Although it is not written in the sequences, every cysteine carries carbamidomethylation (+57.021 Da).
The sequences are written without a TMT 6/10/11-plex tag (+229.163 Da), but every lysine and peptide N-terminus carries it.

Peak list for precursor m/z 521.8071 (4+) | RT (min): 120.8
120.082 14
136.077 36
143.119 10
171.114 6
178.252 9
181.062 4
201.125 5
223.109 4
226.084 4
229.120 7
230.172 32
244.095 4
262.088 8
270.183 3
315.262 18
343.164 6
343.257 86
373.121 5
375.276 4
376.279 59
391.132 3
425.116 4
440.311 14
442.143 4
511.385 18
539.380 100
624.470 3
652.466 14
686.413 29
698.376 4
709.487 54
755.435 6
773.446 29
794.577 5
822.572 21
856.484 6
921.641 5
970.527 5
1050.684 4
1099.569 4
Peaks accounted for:
y1 +K	376.279
y3 +YF	686.413
y4 +S	773.446
b1 +I	343.257
b2 +P	440.311
b3 +V	539.380
b4 +L	652.466
b5 +G	709.487
b6 +L	822.572
b7 +V	921.641
b8 +E	1050.684
y4-H2O	755.435
y5-CH4SO	856.484
y6-CH4SO	970.527
y7-CH4SO	1099.569
a1	315.262
a3	511.385
a4	624.470
a6	794.577
int. LG-CO	143.119
int. LG	171.114
int. VE-CO	201.125
int. EN-H2O	226.084
int. VE	229.120
int. EN	244.095
int. NM[Oxidation]	262.088
int. VLG	270.183
int. VEN	343.164
int. ENM[Oxidation]-H2O	373.121
int. ENM[Oxidation]	391.132
imm F	120.082
imm Y	136.077
whole tag	230.172
Sequence: IPVLGLVENM[Oxidation]SYFK
Reliability: 0.99
PTMs: oxidation on M10
Theoretical neutral mass: 2083.1793 Da
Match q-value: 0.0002
Source protein: Iron-sulfur cluster carrier protein (Dhaf_1985, B8FRB0)
Residues: 199-212
Taxon: Desulfitobacterium hafniense
Order not fixed by the main ion series: N9-M10, Y12-F13

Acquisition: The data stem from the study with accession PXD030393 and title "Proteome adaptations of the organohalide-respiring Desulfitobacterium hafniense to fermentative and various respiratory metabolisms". Biological source: Desulfitobacterium hafniense DCB-2. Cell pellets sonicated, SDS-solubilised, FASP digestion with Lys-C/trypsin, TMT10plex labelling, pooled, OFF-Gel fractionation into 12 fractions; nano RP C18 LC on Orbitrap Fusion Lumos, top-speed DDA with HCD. The sample: strain: DCB-2; material: cells; extract: OFF-Gel peptide fraction; fraction: 07. The proteins had been digested by trypsin. The instrument in this experiment was Orbitrap Fusion Lumos; ions were fragmented by HCD.